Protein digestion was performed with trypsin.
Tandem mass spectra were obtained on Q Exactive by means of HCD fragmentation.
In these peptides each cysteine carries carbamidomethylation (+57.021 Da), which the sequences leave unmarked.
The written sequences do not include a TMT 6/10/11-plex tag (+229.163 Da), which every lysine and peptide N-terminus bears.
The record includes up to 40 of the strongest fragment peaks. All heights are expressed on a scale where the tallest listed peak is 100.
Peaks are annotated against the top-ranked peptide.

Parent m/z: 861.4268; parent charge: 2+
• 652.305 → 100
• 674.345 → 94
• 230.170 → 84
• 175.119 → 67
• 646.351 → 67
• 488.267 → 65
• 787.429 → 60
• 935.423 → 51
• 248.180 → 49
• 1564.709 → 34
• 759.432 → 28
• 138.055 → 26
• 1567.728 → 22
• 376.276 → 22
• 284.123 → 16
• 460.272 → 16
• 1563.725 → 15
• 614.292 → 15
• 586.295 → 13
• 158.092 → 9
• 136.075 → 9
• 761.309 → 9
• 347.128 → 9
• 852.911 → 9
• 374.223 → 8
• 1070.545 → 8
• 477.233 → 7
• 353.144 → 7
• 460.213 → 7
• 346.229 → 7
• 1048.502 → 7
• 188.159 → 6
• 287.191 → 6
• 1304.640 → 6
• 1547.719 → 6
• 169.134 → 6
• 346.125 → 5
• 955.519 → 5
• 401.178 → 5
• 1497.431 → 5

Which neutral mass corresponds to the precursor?
1720.839 Da, from (m/z − 1.00728) × 2.

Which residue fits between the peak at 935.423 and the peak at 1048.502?
Delta = 113.079; match: leucine or isoleucine (L/I) (residue mass 113.084).

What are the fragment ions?
y(1)	175.119
y(5)	652.305
y(8)	935.423
y(9)	1048.502
b(1)	287.191
b(2)	374.223
b(3)	488.267
b(4)	674.345
b(5)	787.429
b(7)	955.519
b(8)	1070.545
b(10)	1304.640
b(12)	1547.719
y(1)-NH3	158.092
y(3)-NH3	401.178
a(2)	346.229
a(3)	460.272
a(4)	646.351
a(5)	759.432
precursor-NH3++	852.911
int(PAD)	284.123
cleaved tag	230.170

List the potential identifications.
GSNWIPADSFQDR - 99%

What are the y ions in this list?
y1, y5, y8 and y9.

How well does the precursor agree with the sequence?
Since the calculated m/z is 861.4259, the error works out to +1.1 ppm.

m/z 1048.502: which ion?
mz=1048.502; ion=y(9); description=the last 9 residues (IPADSFQDR), charge 1+